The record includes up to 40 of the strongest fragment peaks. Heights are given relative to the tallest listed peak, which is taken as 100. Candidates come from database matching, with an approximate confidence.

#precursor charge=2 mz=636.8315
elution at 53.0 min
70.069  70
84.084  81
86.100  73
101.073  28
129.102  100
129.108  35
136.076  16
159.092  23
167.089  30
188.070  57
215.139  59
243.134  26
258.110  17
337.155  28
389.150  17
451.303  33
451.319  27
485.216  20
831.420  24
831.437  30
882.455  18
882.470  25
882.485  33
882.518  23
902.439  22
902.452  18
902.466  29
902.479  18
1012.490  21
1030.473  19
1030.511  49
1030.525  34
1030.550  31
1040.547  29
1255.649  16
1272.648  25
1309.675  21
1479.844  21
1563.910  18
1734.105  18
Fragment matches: 159.092 [immonium W]; 215.139 [a2]; 243.134 [b2]; 831.420 [y6]; 882.485 [b8]; 902.466 [y7]; 1030.525 [y8]; 1272.648 [precursor]
Likeliest peptide: LEQAGRLNWW
Confidence in the match: highly likely, 90%
Molecular formula: C59H85N17O15; Monoisotopic mass: 1271.6411 Da; Bond coverage: 4 of 9; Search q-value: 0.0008; Precursor neutral mass: 1271.648 Da

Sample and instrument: Biological source: Homo sapiens. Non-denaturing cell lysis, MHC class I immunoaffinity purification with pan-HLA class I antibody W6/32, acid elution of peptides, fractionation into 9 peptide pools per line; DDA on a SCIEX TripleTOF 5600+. Digestion: none; peptides measured without protease treatment. Data acquired on TripleTOF 5600.